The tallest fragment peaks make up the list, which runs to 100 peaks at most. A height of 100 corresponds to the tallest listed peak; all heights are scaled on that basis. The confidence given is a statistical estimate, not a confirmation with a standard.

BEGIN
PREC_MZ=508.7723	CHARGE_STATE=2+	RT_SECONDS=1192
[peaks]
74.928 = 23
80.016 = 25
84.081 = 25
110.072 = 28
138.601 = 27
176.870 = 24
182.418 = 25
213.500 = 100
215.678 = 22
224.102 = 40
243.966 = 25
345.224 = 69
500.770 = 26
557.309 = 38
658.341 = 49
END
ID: GTTVTPDK[Acetyl]R [fairly high]
Calculated monoisotopic mass: 1015.5298 Da
Matched intensity: 29%
Observed mass: 1015.530 Da
Residues the ladder does not order: G1-V4, P6-D7, K8-R9
Labelled peaks: 345.224 -> y2+ | 557.309 -> y4+ | 658.341 -> y5+

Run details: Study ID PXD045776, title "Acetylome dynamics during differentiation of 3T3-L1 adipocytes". Species: Mus musculus. Conditions of this sample: strain: 3T3-L1; material: differentiating adipocyte cells; extract: acetyl-lysine peptide immunoaffinity enrichment. Protein cleavage by trypsin. Data were collected on Q Exactive HF.